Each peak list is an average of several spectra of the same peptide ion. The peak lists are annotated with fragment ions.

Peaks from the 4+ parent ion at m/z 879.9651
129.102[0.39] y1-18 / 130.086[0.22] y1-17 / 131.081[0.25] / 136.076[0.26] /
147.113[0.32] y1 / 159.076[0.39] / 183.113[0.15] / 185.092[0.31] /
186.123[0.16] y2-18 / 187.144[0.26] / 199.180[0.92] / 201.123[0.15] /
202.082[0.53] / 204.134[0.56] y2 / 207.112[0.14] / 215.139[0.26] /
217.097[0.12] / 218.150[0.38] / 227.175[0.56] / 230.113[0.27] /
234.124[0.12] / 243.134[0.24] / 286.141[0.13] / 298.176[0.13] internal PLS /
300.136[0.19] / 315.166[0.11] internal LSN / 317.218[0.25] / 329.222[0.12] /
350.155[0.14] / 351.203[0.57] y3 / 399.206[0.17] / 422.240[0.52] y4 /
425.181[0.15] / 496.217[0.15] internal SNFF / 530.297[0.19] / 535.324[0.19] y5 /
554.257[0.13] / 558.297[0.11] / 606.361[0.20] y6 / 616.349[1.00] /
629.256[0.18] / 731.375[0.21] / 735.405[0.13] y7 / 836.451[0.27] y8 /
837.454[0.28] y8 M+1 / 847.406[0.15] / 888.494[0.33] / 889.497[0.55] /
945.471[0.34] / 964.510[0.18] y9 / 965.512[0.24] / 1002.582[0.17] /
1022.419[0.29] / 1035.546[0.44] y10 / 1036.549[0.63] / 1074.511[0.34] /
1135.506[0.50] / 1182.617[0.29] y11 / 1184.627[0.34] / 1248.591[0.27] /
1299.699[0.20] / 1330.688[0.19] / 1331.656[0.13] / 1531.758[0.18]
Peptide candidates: {"IAPAITHNPLSDHHQKLLSNFFAQTEALAFGK": "90%"}
Elemental formula: C161H246N44O45 | Calculated mass: 3515.8314 Da | Matched intensity: 28% | Bond coverage: 11 of 31 | Taxon: Escherichia coli | Order not shown by the fragments: I1-F21

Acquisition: The sample was prepared from Escherichia coli. Fragmentation was carried out by HCD.